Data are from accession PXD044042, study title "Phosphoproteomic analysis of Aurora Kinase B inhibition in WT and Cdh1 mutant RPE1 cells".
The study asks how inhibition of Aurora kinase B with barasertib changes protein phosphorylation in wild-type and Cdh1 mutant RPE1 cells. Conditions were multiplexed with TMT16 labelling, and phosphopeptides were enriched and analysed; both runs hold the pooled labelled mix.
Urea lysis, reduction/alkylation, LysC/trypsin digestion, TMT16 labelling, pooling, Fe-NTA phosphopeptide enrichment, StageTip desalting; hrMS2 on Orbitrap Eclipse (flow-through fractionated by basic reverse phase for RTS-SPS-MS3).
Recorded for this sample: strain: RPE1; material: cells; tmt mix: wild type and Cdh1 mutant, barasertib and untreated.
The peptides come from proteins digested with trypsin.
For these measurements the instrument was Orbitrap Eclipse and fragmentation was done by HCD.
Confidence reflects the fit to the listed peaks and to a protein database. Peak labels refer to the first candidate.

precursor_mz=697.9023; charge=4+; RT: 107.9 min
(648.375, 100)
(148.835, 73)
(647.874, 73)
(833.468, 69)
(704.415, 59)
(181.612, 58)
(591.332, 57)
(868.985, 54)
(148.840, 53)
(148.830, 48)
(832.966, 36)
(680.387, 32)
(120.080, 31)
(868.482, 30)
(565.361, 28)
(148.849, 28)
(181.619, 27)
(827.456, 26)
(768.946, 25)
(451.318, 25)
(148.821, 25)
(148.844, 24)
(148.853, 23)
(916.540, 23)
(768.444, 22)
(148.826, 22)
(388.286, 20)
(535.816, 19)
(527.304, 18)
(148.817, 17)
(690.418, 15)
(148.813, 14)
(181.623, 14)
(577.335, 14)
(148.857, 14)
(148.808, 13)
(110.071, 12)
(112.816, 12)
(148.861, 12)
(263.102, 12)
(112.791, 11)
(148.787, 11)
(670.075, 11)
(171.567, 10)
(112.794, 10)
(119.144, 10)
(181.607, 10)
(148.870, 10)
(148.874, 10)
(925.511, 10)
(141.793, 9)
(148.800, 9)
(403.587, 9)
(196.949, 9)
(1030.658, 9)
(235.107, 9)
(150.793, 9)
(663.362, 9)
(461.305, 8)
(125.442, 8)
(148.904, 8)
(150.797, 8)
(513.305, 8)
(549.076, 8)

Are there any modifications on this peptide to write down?
The answer is yes: a TMTpro tag on the N-terminus and a TMTpro tag on K18.

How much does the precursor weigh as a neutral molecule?
Multiplying (m/z − 1.00728) by 4 gives a neutral mass of 2787.580 Da.

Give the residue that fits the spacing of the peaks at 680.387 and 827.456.
The peaks are 147.069 apart, matching phenylalanine (F) with residue mass 147.068.

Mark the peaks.
451.318 y1 +K(+304.21), 565.361 y2 +N, 680.387 y3 +D, 827.456 y4 +F, 916.540 b5, 527.304 b6++ +H, 591.332 b7++ +Q, 647.874 b8++ +L, 704.415 b9++ +I, 768.444 b10++ +Q, 832.966 b11++ +E, 868.482 b12++ +A, 663.362 y3-NH3, 110.071 immonium H, 120.080 immonium F, 648.375 b8++ 13C, 768.946 b10++ 13C, 833.468 b11++ 13C, 868.985 b12++ 13C

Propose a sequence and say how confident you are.
(+304.21)-LLEQQHQLIQEALIFDNK(+304.21) (prob. 99%)

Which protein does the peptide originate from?
Alpha-actinin-4 (ACTN4, O43707), residues 706 to 723.

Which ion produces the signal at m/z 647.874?
m/z: 647.874 | Ion: b8++ | Description: the first 8 residues (LLEQQHQL), charge 2+

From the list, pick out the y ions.
y1, y2, y3 and y4.